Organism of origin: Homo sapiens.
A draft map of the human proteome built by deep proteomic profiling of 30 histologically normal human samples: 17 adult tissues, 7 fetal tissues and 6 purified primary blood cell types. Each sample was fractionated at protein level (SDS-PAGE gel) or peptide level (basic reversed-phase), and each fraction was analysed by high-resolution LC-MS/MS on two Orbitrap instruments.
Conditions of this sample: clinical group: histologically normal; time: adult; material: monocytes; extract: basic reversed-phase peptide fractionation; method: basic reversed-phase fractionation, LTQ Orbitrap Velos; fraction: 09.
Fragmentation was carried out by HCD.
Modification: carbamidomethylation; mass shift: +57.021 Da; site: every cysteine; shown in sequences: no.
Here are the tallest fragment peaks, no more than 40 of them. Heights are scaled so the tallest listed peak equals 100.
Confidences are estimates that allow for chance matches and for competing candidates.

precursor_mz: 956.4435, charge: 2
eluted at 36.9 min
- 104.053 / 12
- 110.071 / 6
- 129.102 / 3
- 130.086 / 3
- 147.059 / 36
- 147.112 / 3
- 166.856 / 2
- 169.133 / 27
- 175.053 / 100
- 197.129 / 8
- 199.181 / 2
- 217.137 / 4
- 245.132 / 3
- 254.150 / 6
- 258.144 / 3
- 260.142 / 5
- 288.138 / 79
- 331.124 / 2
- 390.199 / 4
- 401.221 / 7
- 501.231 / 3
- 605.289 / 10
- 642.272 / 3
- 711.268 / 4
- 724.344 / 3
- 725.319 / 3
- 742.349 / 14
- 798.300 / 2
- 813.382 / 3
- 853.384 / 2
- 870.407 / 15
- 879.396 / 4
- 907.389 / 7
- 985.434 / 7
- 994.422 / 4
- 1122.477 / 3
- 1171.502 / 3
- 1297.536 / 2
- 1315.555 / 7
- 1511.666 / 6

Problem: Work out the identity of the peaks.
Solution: y1 147.11, y3 390.20, y5 605.29, y6 742.35, y7 813.38, y8 870.41, y9 985.43, y11 1171.50, y13 1315.56, y15 1511.67, b1 175.05, b2 288.14, b3 401.22, y1-H2O 129.10, y1-NH3 130.09, y2-H2O 258.14, y4-NH3 501.23, y6-H2O 724.34, y6-NH3 725.32, y8-NH3 853.38, y13-H2O 1297.54, a1 147.06, a2 260.14, int. PV-CO 169.13, int. PV 197.13, int. PVG 254.15, int. GSAD 331.12, immonium M 104.05, immonium H 110.07

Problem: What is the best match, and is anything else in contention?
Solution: {"(carb)-MLLPVGSADDGAHSQNEK": "99%"}